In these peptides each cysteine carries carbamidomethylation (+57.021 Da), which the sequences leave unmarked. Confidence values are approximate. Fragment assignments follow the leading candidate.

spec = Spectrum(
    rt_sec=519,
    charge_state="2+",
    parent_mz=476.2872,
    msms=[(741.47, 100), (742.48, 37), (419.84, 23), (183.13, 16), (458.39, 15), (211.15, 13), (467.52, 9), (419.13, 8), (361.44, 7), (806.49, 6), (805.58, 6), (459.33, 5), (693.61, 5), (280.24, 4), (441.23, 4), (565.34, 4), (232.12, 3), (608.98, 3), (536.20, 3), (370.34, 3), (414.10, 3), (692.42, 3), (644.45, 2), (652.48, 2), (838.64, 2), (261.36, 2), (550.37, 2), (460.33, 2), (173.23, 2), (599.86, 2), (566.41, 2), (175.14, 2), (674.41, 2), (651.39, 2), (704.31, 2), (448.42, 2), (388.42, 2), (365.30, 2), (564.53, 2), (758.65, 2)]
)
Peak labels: 644.45 (y5) | 741.47 (y6 +P) | 838.64 (y7 +P) | 419.84 (y7(2+)) | 211.15 (b2 +LP) | 692.42 (b6) | 805.58 (b7 +L) | 370.34 (y3-H2O) | 674.41 (b6-H2O) | 183.13 (a2) | 280.24 (a3) | 467.52 (precursor-H2O(2+)) | 742.48 (y6 13C)
ID: LPPQQQLK
Conf.: very high
PTMs: none | Bonds covered: 5 of 7 | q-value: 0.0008 | Observed mass: 950.560 Da | Order taken from the database: none

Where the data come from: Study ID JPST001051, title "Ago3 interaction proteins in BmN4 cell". This sample is of Bombyx mori origin. Experimental condition: strain: BmN4; material: cell lysate; extract: anti-Ago3 immunoprecipitate. The digestion used trypsin. Fragment spectra were generated by CID and measured on LTQ Orbitrap Velos. Fragment tolerance: 0.5 m/z.